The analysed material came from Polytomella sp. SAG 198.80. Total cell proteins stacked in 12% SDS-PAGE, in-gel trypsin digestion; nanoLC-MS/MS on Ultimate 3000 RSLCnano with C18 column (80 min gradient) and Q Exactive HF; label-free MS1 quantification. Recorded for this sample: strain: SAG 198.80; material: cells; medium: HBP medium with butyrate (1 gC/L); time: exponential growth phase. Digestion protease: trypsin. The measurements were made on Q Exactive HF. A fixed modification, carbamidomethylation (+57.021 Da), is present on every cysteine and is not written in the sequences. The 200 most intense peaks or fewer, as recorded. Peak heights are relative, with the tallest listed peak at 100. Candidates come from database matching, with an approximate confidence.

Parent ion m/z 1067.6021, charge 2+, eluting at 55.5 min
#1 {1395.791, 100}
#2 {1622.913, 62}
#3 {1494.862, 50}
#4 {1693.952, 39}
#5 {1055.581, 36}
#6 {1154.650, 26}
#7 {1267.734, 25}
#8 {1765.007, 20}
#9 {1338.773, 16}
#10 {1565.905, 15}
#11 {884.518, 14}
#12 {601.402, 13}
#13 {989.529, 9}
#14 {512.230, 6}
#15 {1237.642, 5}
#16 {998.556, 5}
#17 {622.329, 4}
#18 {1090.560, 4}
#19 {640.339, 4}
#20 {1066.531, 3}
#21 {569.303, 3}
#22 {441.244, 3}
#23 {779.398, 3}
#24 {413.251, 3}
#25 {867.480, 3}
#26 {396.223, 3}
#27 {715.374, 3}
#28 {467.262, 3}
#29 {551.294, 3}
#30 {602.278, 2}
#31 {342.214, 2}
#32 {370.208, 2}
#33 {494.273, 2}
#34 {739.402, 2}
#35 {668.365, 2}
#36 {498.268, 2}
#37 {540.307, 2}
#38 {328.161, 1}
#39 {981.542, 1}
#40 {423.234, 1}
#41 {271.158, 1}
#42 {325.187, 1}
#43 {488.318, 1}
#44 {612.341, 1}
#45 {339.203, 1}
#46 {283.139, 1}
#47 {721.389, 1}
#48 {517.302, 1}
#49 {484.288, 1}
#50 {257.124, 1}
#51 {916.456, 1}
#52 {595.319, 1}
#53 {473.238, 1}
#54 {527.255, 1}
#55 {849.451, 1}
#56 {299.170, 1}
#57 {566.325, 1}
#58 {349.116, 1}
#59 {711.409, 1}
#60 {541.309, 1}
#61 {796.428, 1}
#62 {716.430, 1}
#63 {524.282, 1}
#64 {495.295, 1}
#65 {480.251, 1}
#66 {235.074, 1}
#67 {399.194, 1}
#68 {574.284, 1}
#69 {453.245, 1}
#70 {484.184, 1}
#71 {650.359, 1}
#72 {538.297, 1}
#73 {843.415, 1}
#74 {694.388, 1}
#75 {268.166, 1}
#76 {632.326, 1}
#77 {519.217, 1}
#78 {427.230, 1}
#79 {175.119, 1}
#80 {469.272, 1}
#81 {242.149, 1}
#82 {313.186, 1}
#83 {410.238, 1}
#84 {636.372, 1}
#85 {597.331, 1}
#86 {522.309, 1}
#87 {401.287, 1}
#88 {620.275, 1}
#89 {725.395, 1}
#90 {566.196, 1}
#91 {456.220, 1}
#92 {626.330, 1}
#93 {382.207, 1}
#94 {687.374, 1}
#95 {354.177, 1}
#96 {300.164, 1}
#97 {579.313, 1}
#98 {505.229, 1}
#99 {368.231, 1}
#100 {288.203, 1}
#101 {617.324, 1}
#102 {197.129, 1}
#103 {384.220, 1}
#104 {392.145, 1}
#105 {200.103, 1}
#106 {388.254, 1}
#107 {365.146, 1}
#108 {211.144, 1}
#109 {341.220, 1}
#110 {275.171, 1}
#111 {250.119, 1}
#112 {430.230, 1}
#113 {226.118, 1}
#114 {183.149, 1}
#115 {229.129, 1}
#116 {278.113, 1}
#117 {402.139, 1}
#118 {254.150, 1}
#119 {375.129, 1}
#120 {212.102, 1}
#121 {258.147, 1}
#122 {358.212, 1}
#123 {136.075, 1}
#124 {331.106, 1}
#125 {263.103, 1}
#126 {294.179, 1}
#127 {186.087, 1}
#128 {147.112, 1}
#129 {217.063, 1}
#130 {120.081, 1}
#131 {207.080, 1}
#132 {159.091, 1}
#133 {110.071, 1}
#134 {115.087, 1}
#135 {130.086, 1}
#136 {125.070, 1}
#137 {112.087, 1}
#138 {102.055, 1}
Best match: AGAGLAAGAVGALVGNPADLSLIR
Confidence: firm
Molecular formula: C93H160N28O29 | Calculated mass: 2133.1906 Da | Error: -0.4 ppm | Source protein: Uncharacterized protein (PPAR00522_LOCUS8147, A0A6U0UXS4) | Residues: 109-132
Peak annotations: R-NH3 immonium at 112.087 | y_1 at 175.119 | int. GAG at 186.087 | b_3 at 200.103 | int. NP at 212.102 | a_4 at 229.129 | int. AGL at 242.149 | b_4 at 257.124 | int. NPA at 283.139 | y_2 at 288.203 | int. GAGL at 299.170 | int. AGLA at 313.186 | int. VGAL at 341.220 | a_5 at 342.214 | b_5 at 370.208 | int. LVGN at 384.220 | y_3 at 401.287 | a_6 at 413.251 | b_6-H2O at 423.234 | b_6 at 441.244 | y_4 at 488.318 | b_7-H2O at 494.273 | a_8 at 541.309 | b_8-H2O at 551.294 | b_8 at 569.303 | y_5 at 601.402 | a_9 at 612.341 | b_9-H2O at 622.329 | b_9 at 640.339 | a_10 at 711.409 | y_6 at 716.430 | b_10 at 739.402 | b_11 at 796.428 | b_12-H2O at 849.451 | y_8 at 884.518 | y_9-NH3 at 981.542 | y_9 at 998.556 | y_10 at 1055.581 | y_11 at 1154.650 | y_12 at 1267.734 | y_13 at 1338.773 | y_14 at 1395.791 | y_15 at 1494.862 | y_16 at 1565.905 | y_17 at 1622.913 | y_18 at 1693.952 | y_19 at 1765.007